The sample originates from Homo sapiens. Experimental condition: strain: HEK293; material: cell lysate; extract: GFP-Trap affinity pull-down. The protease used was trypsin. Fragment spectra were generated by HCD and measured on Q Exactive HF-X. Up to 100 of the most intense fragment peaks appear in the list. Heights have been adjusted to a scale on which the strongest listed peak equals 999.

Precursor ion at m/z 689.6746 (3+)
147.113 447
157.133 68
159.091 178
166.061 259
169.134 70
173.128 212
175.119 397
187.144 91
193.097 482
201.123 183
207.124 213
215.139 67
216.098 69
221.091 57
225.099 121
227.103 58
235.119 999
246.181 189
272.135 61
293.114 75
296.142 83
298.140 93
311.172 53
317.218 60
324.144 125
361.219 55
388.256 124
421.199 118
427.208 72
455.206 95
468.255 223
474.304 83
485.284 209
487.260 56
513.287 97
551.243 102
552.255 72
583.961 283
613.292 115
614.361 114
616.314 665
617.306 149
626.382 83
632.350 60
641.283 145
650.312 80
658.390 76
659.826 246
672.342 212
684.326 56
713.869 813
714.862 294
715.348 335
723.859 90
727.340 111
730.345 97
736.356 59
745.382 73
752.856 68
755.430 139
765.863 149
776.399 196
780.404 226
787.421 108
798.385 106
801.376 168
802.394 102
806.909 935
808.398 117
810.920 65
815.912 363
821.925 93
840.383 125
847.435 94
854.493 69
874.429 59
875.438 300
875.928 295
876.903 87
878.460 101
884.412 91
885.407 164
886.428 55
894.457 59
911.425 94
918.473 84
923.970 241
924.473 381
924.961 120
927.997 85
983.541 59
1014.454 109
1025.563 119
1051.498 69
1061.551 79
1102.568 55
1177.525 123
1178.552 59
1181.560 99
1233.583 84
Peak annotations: 806.909 [y14 2+]; 713.869 [y13 2+]; 616.314 [y16 3+]; 193.097 [a2]; 147.113 [y1]; 924.473 [y16 2+ 13C]; 875.438 [y15 2+]; 583.961 [y15 3+]; 923.970 [y16 2+]; 246.181 [y2]; 159.091 [imm. W]; 641.283 [b5]; 840.383 [b14 2+]; 388.256 [y4]; 421.199 [internal PHW]; 727.340 [b12 2+]; 455.206 [b4]; 911.425 [b16 2+]; 298.140 [internal PEA]; 745.382 [y7]; 427.208 [a4]; 317.218 [y3]; 874.429 [y8]; 221.091 [b2]
Assignment: GYPHWPARIDEMPEAAVK
P(correct): 99%
Molecular formula: C94H139N25O26S | Calculated mass: 2066.0044 Da | Backbone bonds with an ion: 11 of 17 | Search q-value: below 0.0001 | Species: Homo sapiens | Measured neutral mass: 2066.002 Da